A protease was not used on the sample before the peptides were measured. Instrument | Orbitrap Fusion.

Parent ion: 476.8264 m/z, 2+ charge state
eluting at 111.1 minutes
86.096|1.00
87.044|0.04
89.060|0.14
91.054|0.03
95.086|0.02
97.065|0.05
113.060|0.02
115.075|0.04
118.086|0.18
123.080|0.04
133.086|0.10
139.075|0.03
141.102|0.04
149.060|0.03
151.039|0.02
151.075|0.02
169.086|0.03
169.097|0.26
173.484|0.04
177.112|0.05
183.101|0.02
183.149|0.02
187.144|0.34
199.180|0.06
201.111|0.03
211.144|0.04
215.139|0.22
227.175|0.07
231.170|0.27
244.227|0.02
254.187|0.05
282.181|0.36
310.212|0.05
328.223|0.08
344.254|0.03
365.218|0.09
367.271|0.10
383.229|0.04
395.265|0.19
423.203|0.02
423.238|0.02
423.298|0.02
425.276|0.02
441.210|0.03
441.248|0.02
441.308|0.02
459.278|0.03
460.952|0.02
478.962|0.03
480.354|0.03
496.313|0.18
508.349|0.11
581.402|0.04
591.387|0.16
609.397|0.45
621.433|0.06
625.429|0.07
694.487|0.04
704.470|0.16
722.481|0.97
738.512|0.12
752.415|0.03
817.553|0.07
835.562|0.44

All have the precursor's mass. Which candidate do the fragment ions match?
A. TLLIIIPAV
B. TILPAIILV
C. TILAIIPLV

Answer B: TILPAIILV.

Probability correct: 0.99
Ion assignments: {"86.096": "L/I immonium", "118.086": "y1", "141.102": "internal PA-CO", "169.097": "internal PA", "183.149": "internal LP-CO", "187.144": "a2", "199.180": "internal IL-CO", "211.144": "internal LP", "215.139": "b2", "227.175": "internal IL", "231.170": "y2", "282.181": "internal LPA", "310.212": "b3-H2O", "328.223": "b3", "344.254": "y3", "395.265": "internal ILPA", "425.276": "b4", "496.313": "b5", "508.349": "internal PAIIL", "581.402": "a6", "591.387": "b6-H2O", "609.397": "b6", "625.429": "y6", "694.487": "a7", "704.470": "b7-H2O", "722.481": "b7", "738.512": "y7", "817.553": "b8-H2O", "835.562": "b8"}